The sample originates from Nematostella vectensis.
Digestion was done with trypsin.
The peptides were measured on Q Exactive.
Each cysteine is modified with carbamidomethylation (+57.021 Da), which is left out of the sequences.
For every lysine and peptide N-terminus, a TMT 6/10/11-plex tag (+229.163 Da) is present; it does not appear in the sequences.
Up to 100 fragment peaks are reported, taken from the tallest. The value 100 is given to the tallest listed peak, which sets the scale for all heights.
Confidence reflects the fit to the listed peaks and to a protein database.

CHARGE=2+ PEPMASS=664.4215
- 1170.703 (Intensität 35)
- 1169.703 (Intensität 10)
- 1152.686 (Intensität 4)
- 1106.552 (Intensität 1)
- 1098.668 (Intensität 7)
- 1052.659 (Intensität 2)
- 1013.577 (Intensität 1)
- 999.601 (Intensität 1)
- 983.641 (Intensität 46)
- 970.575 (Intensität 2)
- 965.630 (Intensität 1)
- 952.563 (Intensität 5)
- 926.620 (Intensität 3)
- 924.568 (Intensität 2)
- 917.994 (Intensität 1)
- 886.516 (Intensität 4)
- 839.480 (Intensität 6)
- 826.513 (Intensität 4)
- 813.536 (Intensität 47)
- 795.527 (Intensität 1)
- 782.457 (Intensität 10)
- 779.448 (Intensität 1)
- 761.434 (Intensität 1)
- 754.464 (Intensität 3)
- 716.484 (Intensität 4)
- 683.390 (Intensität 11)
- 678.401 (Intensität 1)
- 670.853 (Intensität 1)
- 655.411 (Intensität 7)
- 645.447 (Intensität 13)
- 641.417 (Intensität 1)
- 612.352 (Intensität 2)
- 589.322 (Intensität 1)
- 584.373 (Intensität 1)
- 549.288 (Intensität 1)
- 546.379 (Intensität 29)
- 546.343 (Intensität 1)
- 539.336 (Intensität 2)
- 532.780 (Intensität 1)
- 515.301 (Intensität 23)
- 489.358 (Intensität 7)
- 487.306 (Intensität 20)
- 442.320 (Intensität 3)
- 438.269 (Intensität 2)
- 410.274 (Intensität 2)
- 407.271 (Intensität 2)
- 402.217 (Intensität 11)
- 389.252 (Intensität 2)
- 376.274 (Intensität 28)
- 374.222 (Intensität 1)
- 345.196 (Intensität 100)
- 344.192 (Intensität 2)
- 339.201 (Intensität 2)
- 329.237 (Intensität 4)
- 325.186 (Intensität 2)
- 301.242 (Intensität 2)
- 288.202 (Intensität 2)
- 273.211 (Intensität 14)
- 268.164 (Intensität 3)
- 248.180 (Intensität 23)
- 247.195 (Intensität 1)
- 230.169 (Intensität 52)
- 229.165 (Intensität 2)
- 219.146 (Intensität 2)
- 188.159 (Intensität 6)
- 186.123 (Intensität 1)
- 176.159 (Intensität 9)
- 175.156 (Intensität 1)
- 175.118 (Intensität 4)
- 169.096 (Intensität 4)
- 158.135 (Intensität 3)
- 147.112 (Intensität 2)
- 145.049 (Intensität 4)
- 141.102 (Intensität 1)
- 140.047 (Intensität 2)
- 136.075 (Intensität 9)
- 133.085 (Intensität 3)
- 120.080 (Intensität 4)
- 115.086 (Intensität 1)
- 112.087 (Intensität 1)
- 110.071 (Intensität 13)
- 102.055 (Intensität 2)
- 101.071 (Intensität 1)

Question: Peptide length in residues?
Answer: Residue count: 9.

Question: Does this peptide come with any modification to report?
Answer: Affirmative: deamidation on N1.

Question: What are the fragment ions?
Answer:
m/z 376.274: y1
m/z 489.358: y2
m/z 546.379: y3
m/z 645.447: y4
m/z 716.484: y5
m/z 813.536: y6
m/z 407.271: y6++
m/z 926.620: y7
m/z 983.641: y8
m/z 345.196: b1
m/z 402.217: b2
m/z 515.301: b3
m/z 612.352: b4
m/z 683.390: b5
m/z 782.457: b6
m/z 839.480: b7
m/z 952.563: b8
m/z 374.222: a2
m/z 487.306: a3
m/z 754.464: a6
m/z 924.568: a8
m/z 655.411: parent-H2O++
m/z 141.102: int(PA-CO)
m/z 169.096: int(PA)
m/z 268.164: int(GLP)
m/z 325.186: int(PAVG)
m/z 339.201: int(GLPA)
m/z 438.269: int(PAVGL)
m/z 230.169: intact tag

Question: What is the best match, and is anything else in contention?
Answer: N[Deamidated]GLPAVGLK
ID confidence: 99%
Runners-up: n/a

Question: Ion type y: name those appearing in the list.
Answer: y1, y2, y3, y4, y5, y6, y7 and y8.